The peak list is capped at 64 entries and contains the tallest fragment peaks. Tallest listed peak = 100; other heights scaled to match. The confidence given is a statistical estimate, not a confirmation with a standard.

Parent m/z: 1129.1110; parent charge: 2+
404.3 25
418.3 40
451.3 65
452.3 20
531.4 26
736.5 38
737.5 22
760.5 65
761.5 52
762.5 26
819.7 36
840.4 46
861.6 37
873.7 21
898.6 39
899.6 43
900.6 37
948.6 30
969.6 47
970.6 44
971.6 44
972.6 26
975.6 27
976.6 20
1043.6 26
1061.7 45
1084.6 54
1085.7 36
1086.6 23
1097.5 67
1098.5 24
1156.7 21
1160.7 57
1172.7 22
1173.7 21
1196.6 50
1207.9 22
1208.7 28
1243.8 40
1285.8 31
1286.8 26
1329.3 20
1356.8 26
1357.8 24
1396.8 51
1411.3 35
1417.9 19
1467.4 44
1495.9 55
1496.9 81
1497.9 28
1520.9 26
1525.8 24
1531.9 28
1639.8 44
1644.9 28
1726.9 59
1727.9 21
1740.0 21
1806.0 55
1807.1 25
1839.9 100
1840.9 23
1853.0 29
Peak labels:
840.4	y6
969.6	y7 +E
1097.5	y8 +Q
1196.6	y9 +V
1396.8	y11 +SL
1525.8	y12 +E
1639.8	y13 +N
1726.9	y14 +S
1839.9	y15 +L
418.3	b1 +(tmtpro)-I
531.4	b2 +L
861.6	b5 +SNE
948.6	b6 +S
1061.7	b7 +L
1160.7	b8 +V
1417.9	b10 +QE
1531.9	b11 +N
1644.9	b12 +L
1043.6	b7-H2O
1098.5	y8 iso1
1727.9	y14 iso1
1840.9	y15 iso1
Rank 1: (tmtpro)-ILSNESLVQENLYFQR
Certainty: 99%
PTMs: a TMTpro tag on the N-terminus
Elemental formula: C95[13C]7H162N24[15N]2O31
Bond coverage: 12 of 15
Protein: Protein-arginine deiminase type-2 (PADI2, Q9Y2J8)
Taxon: Homo sapiens
Order not fixed by the main ion series: Y13-R16

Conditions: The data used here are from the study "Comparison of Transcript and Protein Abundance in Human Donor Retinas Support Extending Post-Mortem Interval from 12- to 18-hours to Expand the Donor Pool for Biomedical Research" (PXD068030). The biological source of the sample is Homo sapiens. The sample: material: retina (macular punch inferior to fovea); mixed in multiplex: post-mortem interval 12 h and 18 h, 7 donors; fraction: high pH fraction 29% acetonitrile. Digestion: trypsin. Which instrument and fragmentation? Orbitrap Eclipse and CID. Fragment masses are of low resolution, good to about 0.5 m/z.